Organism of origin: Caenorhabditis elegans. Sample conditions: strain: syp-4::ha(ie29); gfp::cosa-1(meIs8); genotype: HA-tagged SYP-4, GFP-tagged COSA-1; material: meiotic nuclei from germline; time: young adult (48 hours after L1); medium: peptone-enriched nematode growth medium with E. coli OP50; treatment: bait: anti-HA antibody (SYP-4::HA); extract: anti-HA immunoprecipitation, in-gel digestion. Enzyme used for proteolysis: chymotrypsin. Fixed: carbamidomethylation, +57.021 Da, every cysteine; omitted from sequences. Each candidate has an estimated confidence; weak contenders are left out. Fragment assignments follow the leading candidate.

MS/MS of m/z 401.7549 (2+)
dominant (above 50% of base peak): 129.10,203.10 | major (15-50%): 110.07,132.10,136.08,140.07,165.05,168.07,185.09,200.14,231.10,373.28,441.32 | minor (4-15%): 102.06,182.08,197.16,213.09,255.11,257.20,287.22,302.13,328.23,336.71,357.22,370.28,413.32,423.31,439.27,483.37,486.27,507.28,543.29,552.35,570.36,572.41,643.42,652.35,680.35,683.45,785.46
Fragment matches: 132.10 -> y(1) +L; 257.20 -> b(2) +KK; 328.23 -> b(3) +A; 441.32 -> b(4) +L; 570.36 -> b(5) +E; 423.31 -> b(4)-18; 552.35 -> b(5)-18; 413.32 -> a(4); 102.06 -> imm(E)
Proposed peptides: {"KKALETL": 0.80, "TEAKKIL": 0.15}
The fragments do not clearly separate these candidates.
Observed mass: 801.495 Da